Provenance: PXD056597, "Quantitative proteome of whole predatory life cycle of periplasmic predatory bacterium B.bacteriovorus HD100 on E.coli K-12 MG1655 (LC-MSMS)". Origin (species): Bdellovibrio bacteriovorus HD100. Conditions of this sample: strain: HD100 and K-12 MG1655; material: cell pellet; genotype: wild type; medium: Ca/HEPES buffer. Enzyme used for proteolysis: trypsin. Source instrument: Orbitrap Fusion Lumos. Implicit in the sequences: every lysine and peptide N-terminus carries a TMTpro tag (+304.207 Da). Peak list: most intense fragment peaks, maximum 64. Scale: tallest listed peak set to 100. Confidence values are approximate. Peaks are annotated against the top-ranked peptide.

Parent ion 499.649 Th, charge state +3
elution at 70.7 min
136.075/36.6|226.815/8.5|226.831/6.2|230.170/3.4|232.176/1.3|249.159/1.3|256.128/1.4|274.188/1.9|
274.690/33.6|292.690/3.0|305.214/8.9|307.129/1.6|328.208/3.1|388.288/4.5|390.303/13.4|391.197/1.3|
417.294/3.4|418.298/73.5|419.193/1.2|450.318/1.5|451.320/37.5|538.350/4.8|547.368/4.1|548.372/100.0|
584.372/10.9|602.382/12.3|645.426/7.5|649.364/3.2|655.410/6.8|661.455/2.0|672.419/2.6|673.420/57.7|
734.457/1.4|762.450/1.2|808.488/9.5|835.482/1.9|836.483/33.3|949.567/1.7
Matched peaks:
451.320: y1+
548.372: y2+
274.690: y2++
661.455: y3+
418.298: b1+
602.382: b3+
673.420: b4+
836.483: b5+
949.567: b6+
584.372: b3-H2O+
655.410: b4-H2O+
390.303: a1+
645.426: a4+
808.488: a5+
256.128: PSA internal
419.193: PSAY internal
136.075: Imm-Y
305.214: intact tag
Call: IPSAYIPK
How sure: firm
Monoisotopic mass: 1495.9259 Da
Backbone bonds with an ion: 6 of 7
Protein: DNA-binding protein HU-alpha (HU-2) (hua, Q6MLB0)
Organism: Bdellovibrio bacteriovorus